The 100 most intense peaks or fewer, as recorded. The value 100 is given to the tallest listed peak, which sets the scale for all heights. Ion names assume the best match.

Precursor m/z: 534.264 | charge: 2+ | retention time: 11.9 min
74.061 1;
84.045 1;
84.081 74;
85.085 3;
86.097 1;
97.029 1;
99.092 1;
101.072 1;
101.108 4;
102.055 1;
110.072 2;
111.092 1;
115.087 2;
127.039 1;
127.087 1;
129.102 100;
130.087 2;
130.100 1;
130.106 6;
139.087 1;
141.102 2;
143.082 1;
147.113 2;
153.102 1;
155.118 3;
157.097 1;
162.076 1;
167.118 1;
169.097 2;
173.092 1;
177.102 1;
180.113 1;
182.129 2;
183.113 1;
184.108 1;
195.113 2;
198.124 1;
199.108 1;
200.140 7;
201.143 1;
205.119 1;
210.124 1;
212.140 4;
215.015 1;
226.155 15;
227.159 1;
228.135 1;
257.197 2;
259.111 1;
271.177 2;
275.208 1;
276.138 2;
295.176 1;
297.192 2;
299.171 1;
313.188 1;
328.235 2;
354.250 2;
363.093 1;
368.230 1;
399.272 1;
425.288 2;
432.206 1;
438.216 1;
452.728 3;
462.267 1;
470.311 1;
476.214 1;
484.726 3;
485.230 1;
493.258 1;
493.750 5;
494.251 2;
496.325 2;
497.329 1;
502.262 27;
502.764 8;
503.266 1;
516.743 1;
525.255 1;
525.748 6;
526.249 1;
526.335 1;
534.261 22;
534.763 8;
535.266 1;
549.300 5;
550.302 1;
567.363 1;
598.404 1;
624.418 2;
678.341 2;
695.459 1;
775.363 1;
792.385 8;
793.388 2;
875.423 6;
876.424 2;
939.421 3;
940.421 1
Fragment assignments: y2 205.119, y4 462.267, y5 549.300, y6 678.341, y7 792.385, y8 939.421, b2 276.138, b7++ 432.206, y7-NH3 775.363, y8-CH4SO 875.423, b2-CH4SO 212.140, b2-NH3 259.111, a1 101.108, parent-CH4SO++ 502.262, parent-H2O++ 525.255, parent-NH3++ 525.748, parent++ 534.261, imm(T) 74.061, imm(E-H2O) 84.045, imm(K-NH3) 84.081, imm(E) 102.055, imm(K-NH3) iso1 85.085, parent-CH4SO++ iso1 502.764, parent-CH4SO++ iso2 503.266, parent-NH3++ iso1 526.249, parent++ iso1 534.763, parent++ iso2 535.266, y5 iso1 550.302, y7 iso1 793.388, y8-CH4SO iso1 876.424, y8 iso1 940.421
Best candidate: KM[Oxidation]NESTRSV
Confidence in the match: high, 90%
Modified residues: oxidation on M2
Theoretical neutral mass: 1066.5077 Da
Cleavages seen: 6 of 8
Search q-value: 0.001
Source protein: DNA replication licensing factor MCM4 (MCM4, P33991)
Residues: 578-586
Observed mass: 1066.513 Da
Order not shown by the fragments: T6-R7, S8-V9

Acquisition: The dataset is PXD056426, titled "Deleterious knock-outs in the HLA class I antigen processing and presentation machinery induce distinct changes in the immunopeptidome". Taxonomy: Homo sapiens. Sample details: strain: HAP1; material: cultured cells; extract: HLA class I immunopeptides (W6/32 immunoprecipitation). Undigested sample; no protease applied. The fragmentation method was HCD, and the measurements were made on Q Exactive HF.